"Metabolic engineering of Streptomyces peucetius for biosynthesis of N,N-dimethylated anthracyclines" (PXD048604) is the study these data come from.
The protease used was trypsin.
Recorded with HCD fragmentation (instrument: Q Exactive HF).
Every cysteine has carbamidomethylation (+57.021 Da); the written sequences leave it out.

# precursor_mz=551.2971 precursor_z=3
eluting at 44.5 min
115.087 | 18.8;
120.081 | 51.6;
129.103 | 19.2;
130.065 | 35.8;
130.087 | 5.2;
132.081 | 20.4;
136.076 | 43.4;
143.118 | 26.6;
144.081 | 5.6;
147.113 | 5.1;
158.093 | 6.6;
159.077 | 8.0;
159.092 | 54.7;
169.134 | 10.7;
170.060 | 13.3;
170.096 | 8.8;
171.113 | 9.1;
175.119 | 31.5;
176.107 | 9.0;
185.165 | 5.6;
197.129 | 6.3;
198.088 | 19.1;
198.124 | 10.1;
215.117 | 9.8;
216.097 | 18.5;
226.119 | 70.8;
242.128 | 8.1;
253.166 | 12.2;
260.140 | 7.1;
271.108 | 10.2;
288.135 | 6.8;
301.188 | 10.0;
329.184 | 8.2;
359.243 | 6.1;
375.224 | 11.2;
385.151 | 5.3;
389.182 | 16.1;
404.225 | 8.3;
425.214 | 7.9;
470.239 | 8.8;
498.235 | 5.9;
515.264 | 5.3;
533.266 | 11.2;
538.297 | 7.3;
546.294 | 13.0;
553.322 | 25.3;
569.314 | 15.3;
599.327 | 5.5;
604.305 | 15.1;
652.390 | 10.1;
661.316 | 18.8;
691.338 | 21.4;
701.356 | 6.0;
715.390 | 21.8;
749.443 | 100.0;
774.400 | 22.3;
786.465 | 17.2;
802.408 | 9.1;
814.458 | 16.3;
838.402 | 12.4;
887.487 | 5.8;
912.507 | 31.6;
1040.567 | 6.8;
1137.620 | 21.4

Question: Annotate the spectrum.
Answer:
| m/z | ion |
|---|---|
| 175.119 | y1 |
| 359.243 | y3 |
| 553.322 | y5 |
| 652.390 | y6 |
| 749.443 | y7 |
| 375.224 | y7++ |
| 912.507 | y8 |
| 1040.567 | y9 |
| 1137.620 | y10 |
| 569.314 | y10++ |
| 288.135 | b2 |
| 515.264 | b5 |
| 158.093 | y1-NH3 |
| 260.140 | a2 |
| 198.088 | internal TGG-H2O |
| 216.097 | internal TGG |
| 329.184 | internal TGGL |
| 389.182 | internal PQY |
| 136.076 | imm Y |
| 159.092 | imm W |

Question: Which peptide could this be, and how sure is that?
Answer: WTGGLPQYPVGHLAR
ID confidence: very strong

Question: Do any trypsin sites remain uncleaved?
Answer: No site was missed.